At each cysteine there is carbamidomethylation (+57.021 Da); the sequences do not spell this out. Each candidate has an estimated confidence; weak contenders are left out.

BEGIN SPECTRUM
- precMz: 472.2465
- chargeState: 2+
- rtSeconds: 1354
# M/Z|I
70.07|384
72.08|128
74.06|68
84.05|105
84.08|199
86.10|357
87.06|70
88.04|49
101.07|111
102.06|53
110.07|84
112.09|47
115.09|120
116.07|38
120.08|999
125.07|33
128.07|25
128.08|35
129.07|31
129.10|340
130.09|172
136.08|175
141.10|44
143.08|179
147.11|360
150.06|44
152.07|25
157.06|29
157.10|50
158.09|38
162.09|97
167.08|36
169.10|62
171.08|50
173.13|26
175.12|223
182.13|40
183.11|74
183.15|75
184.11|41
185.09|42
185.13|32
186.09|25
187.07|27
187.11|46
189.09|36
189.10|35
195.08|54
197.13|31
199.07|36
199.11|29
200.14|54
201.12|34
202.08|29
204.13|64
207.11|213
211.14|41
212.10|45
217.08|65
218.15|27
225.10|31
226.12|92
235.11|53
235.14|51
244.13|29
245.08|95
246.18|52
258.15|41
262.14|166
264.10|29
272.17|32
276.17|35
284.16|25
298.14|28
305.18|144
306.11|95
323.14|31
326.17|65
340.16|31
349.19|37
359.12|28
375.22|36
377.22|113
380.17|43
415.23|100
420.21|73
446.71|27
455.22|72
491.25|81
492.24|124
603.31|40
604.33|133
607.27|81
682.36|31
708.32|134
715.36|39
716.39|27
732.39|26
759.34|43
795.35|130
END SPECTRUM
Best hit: NPQLADTGK, 99%
Modifications: none
Formula: C39H66N12O15
Theoretical neutral mass: 942.4771 Da
Matched intensity: 36%
Cleavages seen: 8 of 8
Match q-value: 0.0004
Species: Caenorhabditis elegans
Precursor neutral mass: 942.478 Da
Residues the ladder does not order: none
Fragment ions:
- imm(P), 70.07
- y1, 147.11
- imm(L/I), 86.10
- y1-H2O, 129.10
- imm(K-NH3), 84.08
- y1-NH3, 130.09
- y3, 305.18
- y6, 604.33
- imm(Q), 101.07
- imm(Q-NH3), 84.05
- y8^2, 415.23
- y5, 491.25
- y4, 420.21
- a1, 87.06
- imm(T), 74.06
- y2, 204.13
- b2-NH3, 195.08
- imm(D), 88.04
- y2-NH3, 187.11
- b2, 212.10
- a2, 184.11
- y7-NH3, 715.36
- b3-NH3, 323.14
- b3, 340.16
- y7, 732.39
Probably mixed in: FSTDDTTR/2 at m/z 471.71, with y1 175.12, b2 235.11, y2 276.17, y3 377.22, y4 492.24, y5 607.27, y6 708.32, y7 795.35

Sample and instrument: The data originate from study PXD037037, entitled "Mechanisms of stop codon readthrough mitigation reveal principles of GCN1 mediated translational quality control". The study covers Caenorhabditis elegans and Homo sapiens. Cleaved with trypsin. Measured on Q Exactive HF (HCD).